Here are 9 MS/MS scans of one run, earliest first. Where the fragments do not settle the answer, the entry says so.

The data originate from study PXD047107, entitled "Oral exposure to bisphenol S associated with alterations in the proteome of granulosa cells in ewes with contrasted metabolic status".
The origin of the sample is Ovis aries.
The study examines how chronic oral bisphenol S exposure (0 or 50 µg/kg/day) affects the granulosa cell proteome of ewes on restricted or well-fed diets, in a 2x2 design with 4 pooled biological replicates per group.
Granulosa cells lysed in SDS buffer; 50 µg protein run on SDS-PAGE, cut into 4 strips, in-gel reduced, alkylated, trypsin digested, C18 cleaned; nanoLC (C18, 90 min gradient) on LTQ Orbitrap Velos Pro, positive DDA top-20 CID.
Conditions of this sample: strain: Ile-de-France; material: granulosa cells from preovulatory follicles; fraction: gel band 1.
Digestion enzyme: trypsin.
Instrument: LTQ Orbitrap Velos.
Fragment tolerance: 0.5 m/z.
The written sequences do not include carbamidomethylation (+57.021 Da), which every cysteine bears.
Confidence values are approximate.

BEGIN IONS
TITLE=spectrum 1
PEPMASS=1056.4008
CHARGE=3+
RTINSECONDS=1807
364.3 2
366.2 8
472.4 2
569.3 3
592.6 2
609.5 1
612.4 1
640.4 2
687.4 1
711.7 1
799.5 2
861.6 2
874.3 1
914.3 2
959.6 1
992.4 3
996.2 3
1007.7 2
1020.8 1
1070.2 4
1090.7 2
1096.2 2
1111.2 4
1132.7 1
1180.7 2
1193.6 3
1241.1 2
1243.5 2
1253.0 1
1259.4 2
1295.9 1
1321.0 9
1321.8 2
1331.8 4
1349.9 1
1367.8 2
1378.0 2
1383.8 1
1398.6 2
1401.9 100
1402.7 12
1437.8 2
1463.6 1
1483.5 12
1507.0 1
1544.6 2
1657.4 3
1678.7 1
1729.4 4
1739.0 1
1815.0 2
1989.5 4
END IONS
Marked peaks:
m/z 1401.9: b26++ or y26++
m/z 366.2: b3+
m/z 1193.6: y22-H2O++
Putative peptide: DYSEPGDDDDSDSDAEECTVIGVSEDMSK
Certainty: low
Lower-ranked matches: -

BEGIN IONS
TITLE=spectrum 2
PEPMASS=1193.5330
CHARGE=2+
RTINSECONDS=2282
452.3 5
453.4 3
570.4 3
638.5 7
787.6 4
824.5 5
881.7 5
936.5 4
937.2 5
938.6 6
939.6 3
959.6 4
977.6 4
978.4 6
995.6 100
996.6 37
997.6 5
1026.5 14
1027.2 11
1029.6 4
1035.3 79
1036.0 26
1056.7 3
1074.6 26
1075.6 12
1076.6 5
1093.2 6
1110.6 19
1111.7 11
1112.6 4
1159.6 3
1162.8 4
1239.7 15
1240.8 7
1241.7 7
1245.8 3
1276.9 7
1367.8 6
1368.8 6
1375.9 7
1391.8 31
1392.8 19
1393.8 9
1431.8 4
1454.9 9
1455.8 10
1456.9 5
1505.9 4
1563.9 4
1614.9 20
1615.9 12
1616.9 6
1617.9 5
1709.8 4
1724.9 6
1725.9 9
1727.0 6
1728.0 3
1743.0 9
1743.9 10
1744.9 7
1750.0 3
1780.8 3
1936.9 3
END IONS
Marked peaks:
m/z 995.6: y8+
m/z 1035.3: y17++
m/z 996.6: y8+ iso1
m/z 1391.8: b12+
m/z 1614.9: y13+
m/z 1392.8: b12+ iso1
m/z 1110.6: y9+
m/z 1239.7: y10+
m/z 1026.5: y17-H2O++
m/z 1615.9: y13+ iso1
m/z 1111.7: y9+ iso1
m/z 1455.8: y12+ iso1
m/z 1743.9: y14+ iso1
m/z 1454.9: y12+
m/z 1725.9: y14-NH3+
m/z 1743.0: y14+
m/z 1276.9: b11+
m/z 638.5: y4+
m/z 1240.8: y10+ iso1
m/z 1727.0: y14-NH3+ iso1
m/z 938.6: y7+
m/z 1724.9: y14-H2O+
m/z 1367.8: y11+
m/z 1368.8: y11+ iso1
m/z 881.7: y6+
m/z 452.3: y3+
m/z 824.5: y5+
m/z 1431.8: b13-NH3+
m/z 1505.9: b14+
m/z 939.6: y7+ iso1
Putative peptide: TTDPTKQCSKEDGGGWWYNR
Certainty: high
Lower-ranked matches: -

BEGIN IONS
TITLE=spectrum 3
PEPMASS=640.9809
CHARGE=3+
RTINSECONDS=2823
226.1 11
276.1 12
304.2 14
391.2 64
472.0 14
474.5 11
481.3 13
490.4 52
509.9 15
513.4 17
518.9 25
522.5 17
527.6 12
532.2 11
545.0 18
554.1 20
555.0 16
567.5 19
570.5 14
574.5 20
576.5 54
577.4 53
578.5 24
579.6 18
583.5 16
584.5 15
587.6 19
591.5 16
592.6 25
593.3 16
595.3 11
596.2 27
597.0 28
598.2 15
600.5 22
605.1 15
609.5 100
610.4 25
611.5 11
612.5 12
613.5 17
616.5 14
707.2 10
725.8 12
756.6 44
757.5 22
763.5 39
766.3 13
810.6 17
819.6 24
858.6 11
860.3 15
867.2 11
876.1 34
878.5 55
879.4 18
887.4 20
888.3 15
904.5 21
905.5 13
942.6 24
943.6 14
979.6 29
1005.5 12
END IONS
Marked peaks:
m/z 391.2: y3+
m/z 878.5: y8+
m/z 577.4: y5+
m/z 490.4: y4+
m/z 756.6: b7+
m/z 763.5: y7+
m/z 876.1: y15++
m/z 979.6: y9+
m/z 942.6: b8+
m/z 819.6: y14++
m/z 578.5: y5+ iso1
m/z 757.5: b7+ iso1
m/z 879.4: y8+ iso1
m/z 522.5: b9++
m/z 583.5: y10++
m/z 304.2: y2+
m/z 472.0: b8++
m/z 943.6: b8+ iso1
Putative peptide: GLIDKQTWTDEGSVSER
Certainty: high
Lower-ranked matches: -

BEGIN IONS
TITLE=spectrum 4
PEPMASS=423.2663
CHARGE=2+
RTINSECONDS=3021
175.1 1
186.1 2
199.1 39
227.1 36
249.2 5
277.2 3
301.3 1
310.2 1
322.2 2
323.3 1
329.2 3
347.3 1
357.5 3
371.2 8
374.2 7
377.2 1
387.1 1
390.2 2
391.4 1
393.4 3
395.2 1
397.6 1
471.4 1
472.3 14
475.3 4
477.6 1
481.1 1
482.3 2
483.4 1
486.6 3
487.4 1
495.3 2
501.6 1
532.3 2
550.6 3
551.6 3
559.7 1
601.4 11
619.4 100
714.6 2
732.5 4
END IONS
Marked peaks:
m/z 619.4: y5+
m/z 199.1: a2+
m/z 227.1: b2+
m/z 472.3: y4+
m/z 601.4: y5-H2O+
m/z 371.2: y3+
m/z 374.2: b3+
m/z 475.3: b4+
m/z 732.5: y6+
Putative peptide: ILFTPVR
Certainty: high
Lower-ranked matches: -
Protein's organism: Ovis aries

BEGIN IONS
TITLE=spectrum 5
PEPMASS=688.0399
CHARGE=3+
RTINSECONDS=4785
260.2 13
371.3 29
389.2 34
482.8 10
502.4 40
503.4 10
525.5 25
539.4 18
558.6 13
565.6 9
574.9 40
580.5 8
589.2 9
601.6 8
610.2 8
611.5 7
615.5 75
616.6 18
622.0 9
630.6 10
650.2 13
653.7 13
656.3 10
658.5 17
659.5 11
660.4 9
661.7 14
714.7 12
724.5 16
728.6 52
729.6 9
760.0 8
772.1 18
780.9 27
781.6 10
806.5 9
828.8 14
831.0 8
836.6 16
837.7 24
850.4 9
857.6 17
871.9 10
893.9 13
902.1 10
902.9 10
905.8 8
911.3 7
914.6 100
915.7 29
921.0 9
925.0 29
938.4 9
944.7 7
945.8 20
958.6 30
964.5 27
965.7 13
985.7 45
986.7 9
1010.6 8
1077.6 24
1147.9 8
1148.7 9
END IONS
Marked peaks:
m/z 914.6: y8+
m/z 615.5: y5+
m/z 728.6: y6+
m/z 985.7: y9+
m/z 502.4: y4+
m/z 574.9: b11++
m/z 389.2: y3+
m/z 958.6: b18++
m/z 915.7: y8+ iso1
m/z 371.3: y3-H2O+
m/z 964.5: b9+
m/z 1077.6: b10+
m/z 837.7: b16++
m/z 945.8: y17++
m/z 616.6: y5+ iso1
m/z 539.4: b10++
m/z 772.1: y14++ or b15-H2O++
m/z 857.6: y7+
m/z 724.5: b14++
m/z 836.6: y15++
m/z 260.2: y2+
m/z 965.7: b9+ iso1
m/z 714.7: y13++
m/z 503.4: y4+ iso1
m/z 482.8: b9++
m/z 902.1: b17++
m/z 729.6: y6+ iso1
m/z 986.7: y9+ iso1
m/z 1148.7: b11+
m/z 850.4: b8+
Putative peptide: ATFAEDSKNIAGEIILEIK
Certainty: high
Lower-ranked matches: -

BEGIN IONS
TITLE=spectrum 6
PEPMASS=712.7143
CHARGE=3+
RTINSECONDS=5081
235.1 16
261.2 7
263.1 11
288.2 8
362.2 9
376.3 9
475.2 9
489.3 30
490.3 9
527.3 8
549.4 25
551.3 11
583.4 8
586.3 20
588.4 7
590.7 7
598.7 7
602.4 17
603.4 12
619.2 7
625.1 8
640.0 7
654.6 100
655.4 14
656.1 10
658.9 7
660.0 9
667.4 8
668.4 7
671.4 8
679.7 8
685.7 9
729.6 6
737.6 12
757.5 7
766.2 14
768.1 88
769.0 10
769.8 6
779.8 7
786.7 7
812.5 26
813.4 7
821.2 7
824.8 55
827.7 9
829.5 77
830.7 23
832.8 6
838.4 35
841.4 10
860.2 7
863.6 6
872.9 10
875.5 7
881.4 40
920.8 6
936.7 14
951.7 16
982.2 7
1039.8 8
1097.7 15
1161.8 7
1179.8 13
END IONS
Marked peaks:
m/z 654.6: y11++
m/z 768.1: y13++
m/z 829.5: b7+
m/z 824.8: y14++
m/z 881.4: y15++
m/z 489.3: b4+
m/z 812.5: b7-NH3+
m/z 549.4: y9++
m/z 830.7: b7+ iso1
m/z 602.4: b5+
m/z 235.1: a2+
m/z 1097.7: y9+
m/z 766.2: b13++
m/z 263.1: b2+
m/z 490.3: b4+ iso1
m/z 376.3: b3+
m/z 1039.8: b9+
m/z 813.4: b7-NH3+ iso1
Putative peptide: DFILLNLPIPHEQASLCR
Certainty: fairly high
Lower-ranked matches: -

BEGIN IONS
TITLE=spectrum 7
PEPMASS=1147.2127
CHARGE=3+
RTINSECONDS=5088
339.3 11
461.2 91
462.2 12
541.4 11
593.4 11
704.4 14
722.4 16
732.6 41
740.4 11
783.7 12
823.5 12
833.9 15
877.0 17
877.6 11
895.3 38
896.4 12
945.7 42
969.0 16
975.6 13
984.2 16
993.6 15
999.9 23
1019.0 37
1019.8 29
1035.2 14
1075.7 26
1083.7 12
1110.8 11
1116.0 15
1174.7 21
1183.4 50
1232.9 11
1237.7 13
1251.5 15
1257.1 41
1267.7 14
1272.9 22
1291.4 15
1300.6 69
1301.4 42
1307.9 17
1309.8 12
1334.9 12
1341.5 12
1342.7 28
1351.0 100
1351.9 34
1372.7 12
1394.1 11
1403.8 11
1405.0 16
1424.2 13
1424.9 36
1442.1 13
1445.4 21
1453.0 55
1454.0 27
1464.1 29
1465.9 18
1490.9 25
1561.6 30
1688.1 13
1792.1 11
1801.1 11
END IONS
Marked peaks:
m/z 1351.0: y12+ or y24++
m/z 461.2: y4+
m/z 1300.6: y23++
m/z 1453.0: y26++
m/z 1183.4: y21++
m/z 945.7: y17++
m/z 732.6: y13++
m/z 1257.1: y22++
m/z 895.3: y8+ or y24-H2O+++
m/z 1019.0: y18++
m/z 1464.1: y13+
m/z 1075.7: b10+ or y19++
m/z 877.0: y16++
m/z 722.4: b7-H2O+
m/z 969.0: y26+++
m/z 993.6: y9-NH3+
m/z 1291.4: y23-H2O++
m/z 1688.1: b15+
m/z 462.2: y4+ iso1
m/z 823.5: b8-H2O+
m/z 740.4: b7+
m/z 593.4: b6+
m/z 1403.8: b13+
Putative peptide: AFTSEGFTSFSQIFHSSDLAIRDTFADASQR
Certainty: fairly high
Lower-ranked matches: -

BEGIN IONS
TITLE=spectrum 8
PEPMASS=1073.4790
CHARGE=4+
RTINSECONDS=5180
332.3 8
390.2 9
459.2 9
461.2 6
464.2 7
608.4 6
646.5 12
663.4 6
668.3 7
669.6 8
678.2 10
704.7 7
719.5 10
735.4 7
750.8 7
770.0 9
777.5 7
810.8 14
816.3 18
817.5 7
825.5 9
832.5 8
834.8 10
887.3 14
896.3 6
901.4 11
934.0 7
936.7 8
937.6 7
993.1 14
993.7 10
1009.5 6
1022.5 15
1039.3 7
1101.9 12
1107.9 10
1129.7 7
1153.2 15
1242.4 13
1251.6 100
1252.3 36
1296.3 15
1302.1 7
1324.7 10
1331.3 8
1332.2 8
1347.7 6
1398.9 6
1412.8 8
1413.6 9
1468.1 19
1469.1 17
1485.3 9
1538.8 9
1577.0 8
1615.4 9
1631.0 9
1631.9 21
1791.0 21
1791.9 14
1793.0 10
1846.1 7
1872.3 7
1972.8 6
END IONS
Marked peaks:
m/z 1251.6: y22++
m/z 1468.1: b25-H2O++
m/z 993.1: y17++
m/z 1101.9: y19++
m/z 646.5: y5+
m/z 901.4: y15++
m/z 390.2: b3+
m/z 770.0: y13++
m/z 1538.8: y13+
m/z 1331.3: y23++
m/z 832.5: y7+
m/z 1412.8: y24++
m/z 332.3: b5++
m/z 1039.3: y27+++
m/z 663.4: b5+
Putative peptide: DNCCILDERFGSYCPTTCGIADFLSNYQTSVDKDLR
Certainty: fairly high
Lower-ranked matches: -
Protein's organism: Ovis aries

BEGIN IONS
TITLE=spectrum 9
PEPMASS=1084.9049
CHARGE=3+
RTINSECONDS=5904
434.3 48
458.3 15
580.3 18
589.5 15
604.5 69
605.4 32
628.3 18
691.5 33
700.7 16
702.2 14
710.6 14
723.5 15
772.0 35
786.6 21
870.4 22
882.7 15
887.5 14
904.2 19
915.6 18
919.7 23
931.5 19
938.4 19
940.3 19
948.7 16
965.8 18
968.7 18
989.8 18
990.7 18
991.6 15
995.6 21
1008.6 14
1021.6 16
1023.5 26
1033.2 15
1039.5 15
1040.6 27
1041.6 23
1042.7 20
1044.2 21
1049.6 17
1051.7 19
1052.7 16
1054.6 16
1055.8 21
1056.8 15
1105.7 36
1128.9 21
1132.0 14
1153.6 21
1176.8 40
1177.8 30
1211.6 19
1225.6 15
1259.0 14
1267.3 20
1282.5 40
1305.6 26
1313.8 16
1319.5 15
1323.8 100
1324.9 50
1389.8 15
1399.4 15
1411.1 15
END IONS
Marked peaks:
m/z 1323.8: y13+
m/z 604.5: y6+
m/z 1324.9: y13+ iso1
m/z 434.3: y4+
m/z 1176.8: y12+
m/z 1105.7: y11+
m/z 691.5: y7+
m/z 605.4: y6+ iso1
m/z 1177.8: y12+ iso1
m/z 919.7: y9+
m/z 1153.6: y22++
m/z 786.6: y8-H2O+
m/z 1267.3: y24++
m/z 931.5: b8-NH3+
m/z 904.2: y17++
m/z 965.8: b17++
m/z 990.7: y10+
m/z 948.7: b8+
m/z 1389.8: b12+
m/z 1039.5: b18++
m/z 1225.6: b22++
Putative peptide: SNYELIDILSQLGIEKIFADADLSGITGTR
Certainty: fairly high
Lower-ranked matches: -